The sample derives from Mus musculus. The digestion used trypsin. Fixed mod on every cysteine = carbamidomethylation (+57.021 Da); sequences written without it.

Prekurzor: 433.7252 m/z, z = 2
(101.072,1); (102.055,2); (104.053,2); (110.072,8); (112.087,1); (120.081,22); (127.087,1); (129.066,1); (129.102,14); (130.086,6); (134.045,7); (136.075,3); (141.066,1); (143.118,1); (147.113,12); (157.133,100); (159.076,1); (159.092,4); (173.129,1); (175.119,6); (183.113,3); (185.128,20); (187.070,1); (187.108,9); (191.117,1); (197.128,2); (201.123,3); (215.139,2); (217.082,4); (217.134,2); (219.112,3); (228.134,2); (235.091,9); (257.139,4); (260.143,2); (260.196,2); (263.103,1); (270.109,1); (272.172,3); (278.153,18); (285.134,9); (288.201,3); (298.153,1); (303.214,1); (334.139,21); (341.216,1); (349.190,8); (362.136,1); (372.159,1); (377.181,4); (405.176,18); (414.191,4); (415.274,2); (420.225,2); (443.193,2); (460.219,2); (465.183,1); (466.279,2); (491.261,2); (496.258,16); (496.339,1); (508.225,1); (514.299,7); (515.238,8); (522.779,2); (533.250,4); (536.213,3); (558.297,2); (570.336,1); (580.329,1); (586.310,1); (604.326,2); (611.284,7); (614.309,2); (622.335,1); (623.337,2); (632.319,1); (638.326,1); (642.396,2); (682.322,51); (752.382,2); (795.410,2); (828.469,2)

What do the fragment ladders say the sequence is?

Precursor (2+) at m/z 433.7252: neutral mass 865.436 Da.

y ions, from the C-terminus, starting at water plus a proton (19.018):
y1 147.113: +128.095 = K
y2 278.153: +131.040 = M
y3 349.190: +71.037 = A
y4 496.258: +147.068 = F
y5 611.284: +115.026 = D
y6 682.322: +71.038 = A
y7 795.410: +113.088 = L/I
Going from the last y ion to the whole peptide (MH+): 71.03 = A

Answer: the peptide is AIADFAMK, with calculated mass 865.437 Da. The ladders do not distinguish L from I.

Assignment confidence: high, 99%
Interpreted peaks: 104.053 = imm. M, 120.081 = imm. F, 129.102 = y1-H2O, 130.086 = y1-NH3, 147.113 = y1, 157.133 = a2, 159.076 = internal-AD-CO, 185.128 = b2, 187.070 = internal-AD, 191.117 = internal-FA-CO, 219.112 = internal-FA, 260.143 = y2-H2O, 263.103 = internal-DF, 278.153 = y2, 334.139 = internal-ADF, 349.190 = y3, 405.176 = internal-ADFA, 465.183 = internal-DFAM, 496.258 = y4, 611.284 = y5, 682.322 = y6, 795.410 = y7